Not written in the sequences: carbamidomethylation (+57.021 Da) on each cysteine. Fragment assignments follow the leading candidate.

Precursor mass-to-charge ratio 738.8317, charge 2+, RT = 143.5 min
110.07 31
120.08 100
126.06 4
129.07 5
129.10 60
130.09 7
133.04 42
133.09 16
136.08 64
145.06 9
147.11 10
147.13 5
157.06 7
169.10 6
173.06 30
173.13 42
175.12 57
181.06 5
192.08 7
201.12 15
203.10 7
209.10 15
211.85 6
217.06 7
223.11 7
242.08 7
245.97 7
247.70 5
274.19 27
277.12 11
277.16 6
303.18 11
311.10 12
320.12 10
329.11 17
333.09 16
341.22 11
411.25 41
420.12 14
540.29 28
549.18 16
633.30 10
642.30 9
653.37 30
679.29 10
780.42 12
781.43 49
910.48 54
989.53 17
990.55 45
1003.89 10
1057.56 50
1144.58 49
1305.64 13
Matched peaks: H immonium (110.07), F immonium (120.08), C(cam) immonium (133.04), a(1) (145.06), b(1) (173.06), y(1) (175.12), y(2) (274.19), internal FE (277.12), b(2) (333.09), y(3) (411.25), b(3) (420.12), y(4) (540.29), b(4)-18 (549.18), y(5) (653.37), y(6) (781.43), y(7) (910.48), y(8) (1057.56), y(9) (1144.58)
Sequences that fit:
1) [Carbamyl]-ECSFEQLEHVR (99%)
Mods: carbamylation on the N-terminus
Chemical formula: C61H93N19O22S
Calculated monoisotopic mass: 1475.6463 Da
Precursor mass error: +1.7 ppm
Share of listed intensity explained: 56%
Order taken from the database: none

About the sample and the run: In terms of species, the sample is from Homo sapiens. Experimental condition: strain: HEK293T; material: cells; method: Q Exactive, data-dependent MS/MS. The protein sample was treated with trypsin for digestion. Peptides were fragmented with HCD.